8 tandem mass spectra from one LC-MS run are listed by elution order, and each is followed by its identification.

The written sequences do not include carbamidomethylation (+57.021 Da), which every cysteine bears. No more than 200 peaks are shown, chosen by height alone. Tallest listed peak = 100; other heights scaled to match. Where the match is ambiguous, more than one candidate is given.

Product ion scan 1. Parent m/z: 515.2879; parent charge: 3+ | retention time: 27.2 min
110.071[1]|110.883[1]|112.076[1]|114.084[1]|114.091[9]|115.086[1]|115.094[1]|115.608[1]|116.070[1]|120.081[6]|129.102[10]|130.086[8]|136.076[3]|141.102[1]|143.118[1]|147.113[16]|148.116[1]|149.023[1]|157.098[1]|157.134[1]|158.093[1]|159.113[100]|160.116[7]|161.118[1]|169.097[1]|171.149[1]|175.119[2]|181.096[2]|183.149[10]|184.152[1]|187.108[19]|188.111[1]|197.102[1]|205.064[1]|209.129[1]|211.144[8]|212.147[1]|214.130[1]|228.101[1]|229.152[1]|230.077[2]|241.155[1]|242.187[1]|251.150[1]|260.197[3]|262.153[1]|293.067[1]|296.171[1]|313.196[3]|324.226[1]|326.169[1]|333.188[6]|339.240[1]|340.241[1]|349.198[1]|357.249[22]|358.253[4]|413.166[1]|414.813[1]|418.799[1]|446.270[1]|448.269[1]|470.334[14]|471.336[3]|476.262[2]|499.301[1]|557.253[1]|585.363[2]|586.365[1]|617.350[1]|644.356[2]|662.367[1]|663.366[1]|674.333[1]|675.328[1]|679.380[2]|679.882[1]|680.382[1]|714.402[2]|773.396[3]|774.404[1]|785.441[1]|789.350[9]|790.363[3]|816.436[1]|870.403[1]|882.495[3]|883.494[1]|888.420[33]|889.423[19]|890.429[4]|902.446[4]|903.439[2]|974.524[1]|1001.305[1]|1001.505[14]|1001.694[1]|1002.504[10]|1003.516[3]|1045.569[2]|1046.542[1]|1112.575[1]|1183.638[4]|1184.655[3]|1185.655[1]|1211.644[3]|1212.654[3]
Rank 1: SVVGRYPAEDLPIK (confidence 99%)
Precursor mass error: +0.8 ppm | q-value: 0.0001 | Residues whose order the peaks leave open: S1-V2, V3-R5
Explained peaks:
129.102 → y_1-H2O
130.086 → y_1-NH3
136.076 → Imm-Y
147.113 → y_1
148.116 → y_1 iso1
157.098 → int VG
159.113 → a_2
160.116 → a_2 iso1
161.118 → a_2 iso2
169.097 → b_2-H2O
183.149 → int LP-CO
184.152 → int LP-CO iso1
187.108 → b_2
188.111 → b_2 iso1
211.144 → int LP
212.147 → int LP iso1
214.130 → int GR
242.187 → y_2-H2O
260.197 → y_2
313.196 → int VGR
324.226 → int LPI
326.169 → int DLP
339.240 → y_3-H2O
340.241 → y_3-H2O iso1
349.198 → y_6-NH3^2
357.249 → y_3
358.253 → y_3 iso1
413.166 → int PAED
470.334 → y_4
471.336 → y_4 iso1
476.262 → int VGRY
499.301 → b_5
585.363 → y_5
586.365 → y_5 iso1
644.356 → b_6-H2O
662.367 → b_6
663.366 → b_6 iso1
679.380 → y_12^2
679.882 → y_12^2 iso1
680.382 → y_12^2 iso2
714.402 → y_6
785.441 → y_7
882.495 → y_8
883.494 → y_8 iso1
1045.569 → y_9
1183.638 → y_10-H2O

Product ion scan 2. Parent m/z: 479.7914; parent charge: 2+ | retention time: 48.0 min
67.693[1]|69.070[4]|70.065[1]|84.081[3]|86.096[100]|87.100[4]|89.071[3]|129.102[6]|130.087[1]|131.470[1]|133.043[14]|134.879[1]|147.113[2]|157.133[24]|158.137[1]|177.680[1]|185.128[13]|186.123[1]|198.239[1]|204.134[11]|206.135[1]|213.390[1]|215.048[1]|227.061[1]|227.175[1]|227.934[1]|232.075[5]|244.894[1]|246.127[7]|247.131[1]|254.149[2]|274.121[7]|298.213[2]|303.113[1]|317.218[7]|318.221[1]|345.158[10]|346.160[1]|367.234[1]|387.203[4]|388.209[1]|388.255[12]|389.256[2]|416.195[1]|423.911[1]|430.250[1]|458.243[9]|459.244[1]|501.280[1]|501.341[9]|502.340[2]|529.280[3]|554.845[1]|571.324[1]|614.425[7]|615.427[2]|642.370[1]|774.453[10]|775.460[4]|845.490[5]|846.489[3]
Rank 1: IACLIALGK (confidence 99%)
Precursor mass error: +0.1 ppm | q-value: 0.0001 | Residues whose order the peaks leave open: none
Explained peaks:
84.081 → Imm-K-NH3
86.096 → Imm-L/I
87.100 → Imm-L/I iso1
129.102 → y_1-H2O
130.087 → y_1-NH3
133.043 → Imm-C(cam)
147.113 → y_1
157.133 → a_2
158.137 → a_2 iso1
185.128 → b_2
186.123 → y_2-H2O
204.134 → y_2
227.175 → int LI
232.075 → int AC
246.127 → int CL-CO
247.131 → int CL-CO iso1
274.121 → int CL
298.213 → int LIA
317.218 → y_3
318.221 → y_3 iso1
345.158 → b_3
346.160 → b_3 iso1
387.203 → int CLI
388.209 → int CLI iso1
388.255 → y_4
389.256 → y_4 iso1
430.250 → a_4
458.243 → b_4
459.244 → b_4 iso1
501.341 → y_5
502.340 → y_5 iso1
571.324 → b_5
614.425 → y_6
615.427 → y_6 iso1
642.370 → b_6
774.453 → y_7
775.460 → y_7 iso1
845.490 → y_8
846.489 → y_8 iso1

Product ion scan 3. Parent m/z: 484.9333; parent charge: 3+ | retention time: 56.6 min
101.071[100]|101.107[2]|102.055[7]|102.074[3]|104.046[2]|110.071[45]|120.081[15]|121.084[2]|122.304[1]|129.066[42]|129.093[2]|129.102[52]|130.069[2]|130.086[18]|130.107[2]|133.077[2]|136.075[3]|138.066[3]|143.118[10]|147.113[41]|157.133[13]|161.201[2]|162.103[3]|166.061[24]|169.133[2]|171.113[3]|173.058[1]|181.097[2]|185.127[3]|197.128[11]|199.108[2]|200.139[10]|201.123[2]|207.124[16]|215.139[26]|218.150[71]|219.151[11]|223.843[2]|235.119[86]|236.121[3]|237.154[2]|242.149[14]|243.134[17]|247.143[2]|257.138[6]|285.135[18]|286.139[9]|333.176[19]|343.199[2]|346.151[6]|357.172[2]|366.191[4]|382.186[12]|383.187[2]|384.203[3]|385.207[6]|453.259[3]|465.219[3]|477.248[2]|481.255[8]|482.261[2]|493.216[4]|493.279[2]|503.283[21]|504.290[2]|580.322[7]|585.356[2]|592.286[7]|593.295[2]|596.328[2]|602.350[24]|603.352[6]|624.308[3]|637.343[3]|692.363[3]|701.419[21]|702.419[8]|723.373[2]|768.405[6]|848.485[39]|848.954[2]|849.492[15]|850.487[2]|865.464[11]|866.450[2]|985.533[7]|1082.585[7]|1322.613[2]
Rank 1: GALEPHFVVGIDAK (confidence 99%)
Precursor mass error: +0.6 ppm | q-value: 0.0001 | Residues whose order the peaks leave open: G1-A2, E4-P5, G10-I11
Explained peaks:
101.071 → a_2
101.107 → Imm-K
102.055 → Imm-E
102.074 → a_2 iso1
110.071 → Imm-H
120.081 → Imm-F
121.084 → Imm-F iso1
129.066 → b_2
129.102 → y_1-H2O
130.069 → b_2 iso1
130.086 → y_1-NH3
130.107 → y_1-H2O iso1
143.118 → int GI-CO
147.113 → y_1
157.133 → int AL-CO
171.113 → int GI
185.127 → int AL
200.139 → y_2-H2O
201.123 → y_2-NH3
207.124 → int PH-CO
215.139 → int LE-CO
218.150 → y_2
219.151 → y_2 iso1
235.119 → int PH
236.121 → int PH iso1
242.149 → b_3
243.134 → int LE
247.143 → int FV
257.138 → int HF-CO
285.135 → int HF
286.139 → int GID
333.176 → y_3
382.186 → int PHF
383.187 → int PHF iso1
384.203 → int HFV
385.207 → int VGID
477.248 → int LEPH
481.255 → int PHFV
482.261 → int PHFV iso1
493.279 → y_9^2
503.283 → y_5
504.290 → y_5 iso1
580.322 → int PHFVV
602.350 → y_6
603.352 → y_6 iso1
637.343 → int PHFVVG
701.419 → y_7
702.419 → y_7 iso1
848.485 → y_8
849.492 → y_8 iso1

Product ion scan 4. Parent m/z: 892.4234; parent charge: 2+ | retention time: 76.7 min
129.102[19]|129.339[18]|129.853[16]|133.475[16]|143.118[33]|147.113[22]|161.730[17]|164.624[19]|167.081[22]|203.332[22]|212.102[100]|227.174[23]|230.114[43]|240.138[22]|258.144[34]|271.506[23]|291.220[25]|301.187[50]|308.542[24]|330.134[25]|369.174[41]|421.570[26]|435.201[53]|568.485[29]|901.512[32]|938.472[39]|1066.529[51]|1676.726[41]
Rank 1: ASAVEMEGASVAFVCQK (confidence 90%)
Precursor mass error: +2.3 ppm | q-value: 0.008 | Residues whose order the peaks leave open: A1-A3, V4-E7, G8-A9, S10-V14, C15-Q16
Explained peaks:
129.102 → y_1-H2O
147.113 → y_1
212.102 → b_3-H2O
230.114 → b_3
258.144 → y_2-NH3
435.201 → y_3
938.472 → y_8
1066.529 → y_10

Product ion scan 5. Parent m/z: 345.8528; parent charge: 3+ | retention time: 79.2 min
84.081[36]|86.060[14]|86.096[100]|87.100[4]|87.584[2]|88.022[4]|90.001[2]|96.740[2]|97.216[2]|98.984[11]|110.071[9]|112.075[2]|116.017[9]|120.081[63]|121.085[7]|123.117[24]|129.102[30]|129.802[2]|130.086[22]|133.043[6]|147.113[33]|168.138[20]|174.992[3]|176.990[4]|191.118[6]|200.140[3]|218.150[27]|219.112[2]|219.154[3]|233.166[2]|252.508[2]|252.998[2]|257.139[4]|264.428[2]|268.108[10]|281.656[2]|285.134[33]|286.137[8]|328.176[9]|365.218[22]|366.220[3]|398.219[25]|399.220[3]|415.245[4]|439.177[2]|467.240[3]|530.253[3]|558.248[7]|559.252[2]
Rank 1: FHLCLFAK (confidence 99%)
Precursor mass error: -0.6 ppm | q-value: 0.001 | Residues whose order the peaks leave open: F1-H2
Explained peaks:
84.081 → Imm-K-NH3
86.096 → Imm-L/I
87.100 → Imm-L/I iso1
110.071 → Imm-H
120.081 → Imm-F
121.085 → Imm-F iso1
129.102 → y_1-H2O
130.086 → y_1-NH3
133.043 → Imm-C(cam)
147.113 → y_1
191.118 → int FA-CO
200.140 → y_2-H2O
218.150 → y_2
219.112 → int FA
219.154 → y_2 iso1
257.139 → a_2
285.134 → b_2
286.137 → b_2 iso1
365.218 → y_3
366.220 → y_3 iso1
398.219 → b_3
399.220 → b_3 iso1
530.253 → a_4
558.248 → b_4
559.252 → b_4 iso1

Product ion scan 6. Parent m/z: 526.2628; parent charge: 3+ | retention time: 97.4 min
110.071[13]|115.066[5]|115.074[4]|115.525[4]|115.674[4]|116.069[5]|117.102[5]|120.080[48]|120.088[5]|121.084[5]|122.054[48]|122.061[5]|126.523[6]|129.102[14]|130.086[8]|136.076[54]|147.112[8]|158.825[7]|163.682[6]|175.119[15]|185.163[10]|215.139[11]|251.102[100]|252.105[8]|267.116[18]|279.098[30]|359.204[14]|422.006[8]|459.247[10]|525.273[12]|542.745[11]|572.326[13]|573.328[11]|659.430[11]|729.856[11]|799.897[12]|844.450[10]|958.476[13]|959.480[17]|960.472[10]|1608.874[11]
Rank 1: DYIVQDGDVLHFR (confidence 90%)
Precursor mass error: -1.0 ppm | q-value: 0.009 | Residues whose order the peaks leave open: D1-Y2, I3-Q5, D6-V9, H11-F12
Explained peaks:
110.071 → Imm-H
120.080 → Imm-F
121.084 → Imm-F iso1
136.076 → Imm-Y
175.119 → y_1
251.102 → a_2
252.105 → a_2 iso1
279.098 → b_2
459.247 → y_3
572.326 → y_4
958.476 → y_8

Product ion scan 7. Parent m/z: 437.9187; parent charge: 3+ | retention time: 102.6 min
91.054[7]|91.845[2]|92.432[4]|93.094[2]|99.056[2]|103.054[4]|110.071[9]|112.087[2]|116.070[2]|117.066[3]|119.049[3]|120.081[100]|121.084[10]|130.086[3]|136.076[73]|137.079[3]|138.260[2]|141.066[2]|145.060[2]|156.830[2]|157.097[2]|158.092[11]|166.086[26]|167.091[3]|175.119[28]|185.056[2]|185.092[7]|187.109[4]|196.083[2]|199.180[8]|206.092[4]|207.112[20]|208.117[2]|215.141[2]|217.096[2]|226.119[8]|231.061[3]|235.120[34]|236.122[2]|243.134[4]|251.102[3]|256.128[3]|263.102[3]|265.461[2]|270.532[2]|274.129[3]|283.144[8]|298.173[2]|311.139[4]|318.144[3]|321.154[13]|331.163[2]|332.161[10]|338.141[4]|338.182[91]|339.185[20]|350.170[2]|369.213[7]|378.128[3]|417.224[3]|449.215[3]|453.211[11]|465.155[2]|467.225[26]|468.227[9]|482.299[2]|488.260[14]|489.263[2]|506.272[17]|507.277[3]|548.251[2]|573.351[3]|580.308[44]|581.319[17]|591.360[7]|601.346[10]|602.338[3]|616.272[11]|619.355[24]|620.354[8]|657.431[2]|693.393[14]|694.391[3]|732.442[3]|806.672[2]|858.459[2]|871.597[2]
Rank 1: HPSIALILEYR (confidence 99%)
Precursor mass error: -0.3 ppm | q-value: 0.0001 | Residues whose order the peaks leave open: H1-P2, S3-A5
Explained peaks:
110.071 → Imm-H
112.087 → Imm-R-NH3
136.076 → Imm-Y
137.079 → Imm-Y iso1
157.097 → int PS-CO
158.092 → y_1-NH3
175.119 → y_1
185.092 → int PS
215.141 → int LE-CO
235.120 → b_2
236.122 → b_2 iso1
243.134 → int LE
298.173 → int PSI
321.154 → y_2-NH3
338.182 → y_2
339.185 → y_2 iso1
369.213 → int PSIA
417.224 → b_4-H2O
449.215 → y_3-H2O
467.225 → y_3
468.227 → y_3 iso1
482.299 → int PSIAL
488.260 → b_5-H2O
489.263 → b_5-H2O iso1
506.272 → b_5
507.277 → b_5 iso1
580.308 → y_4
591.360 → a_6
601.346 → b_6-H2O
619.355 → b_6
620.354 → b_6 iso1
693.393 → y_5
694.391 → y_5 iso1
732.442 → b_7

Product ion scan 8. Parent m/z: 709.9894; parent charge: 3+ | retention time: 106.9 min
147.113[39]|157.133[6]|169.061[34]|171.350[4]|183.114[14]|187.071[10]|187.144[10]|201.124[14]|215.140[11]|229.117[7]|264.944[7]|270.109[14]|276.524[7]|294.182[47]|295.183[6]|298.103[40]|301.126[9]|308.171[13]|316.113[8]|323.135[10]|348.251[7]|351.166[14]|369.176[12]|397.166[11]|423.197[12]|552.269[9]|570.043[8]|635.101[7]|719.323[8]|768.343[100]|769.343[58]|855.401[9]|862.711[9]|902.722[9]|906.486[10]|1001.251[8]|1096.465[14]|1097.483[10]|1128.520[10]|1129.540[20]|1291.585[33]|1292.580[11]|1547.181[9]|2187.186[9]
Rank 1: EGEVDGLHYNFVSEEEFK (confidence 90%)
Precursor mass error: +1.5 ppm | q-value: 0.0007 | Residues whose order the peaks leave open: E1-G2, V4-H8, N10-V12, S13-E14
Explained peaks:
147.113 → y_1
169.061 → b_2-H2O
187.071 → b_2
201.124 → int EV-CO
229.117 → int EV
294.182 → y_2
295.183 → y_2 iso1
298.103 → b_3-H2O
308.171 → int GLH
316.113 → b_3
423.197 → int DGLH
552.269 → y_4
768.343 → y_6
769.343 → y_6 iso1
1096.465 → b_10-H2O
1128.520 → y_9
1291.585 → y_10
1292.580 → y_10 iso1

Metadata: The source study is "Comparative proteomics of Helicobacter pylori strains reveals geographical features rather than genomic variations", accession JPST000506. Experimental condition: organism: Helicobacter pylori. The digestion used trypsin.